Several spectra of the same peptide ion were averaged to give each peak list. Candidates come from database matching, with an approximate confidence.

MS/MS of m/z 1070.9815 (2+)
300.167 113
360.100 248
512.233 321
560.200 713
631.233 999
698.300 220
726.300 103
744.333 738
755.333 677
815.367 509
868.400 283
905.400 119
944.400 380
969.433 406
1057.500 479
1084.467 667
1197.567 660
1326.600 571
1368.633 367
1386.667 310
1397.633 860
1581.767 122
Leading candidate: Q(pyro)AFDDAIAELDTLNEDSYK [firm]
Molecular formula: C93H137N21O37
Theoretical neutral mass: 2139.9484 Da
Cleavages seen: 10 of 18
Source protein: 14-3-3 protein eta (Ywhah, P68511)
Location: 199-217
Taxon: Rattus norvegicus
Order not fixed by the main ion series: Q1-D5, N14-E15, D16-K19
What each peak is:
mz,ion
631.233,b6
1397.633,y12
744.333,b7
560.200,b5
755.333,y6
1084.467,y9
1197.567,y10
1326.600,y11
815.367,b8
1057.500,b10
969.433,y8
944.400,b9
1368.633,b13-H2O
512.233,y4
1386.667,b13
868.400,y7
1581.767,y14
726.300,b7-H2O

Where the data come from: The specimen is from Rattus norvegicus. Fragmentation was carried out by CID.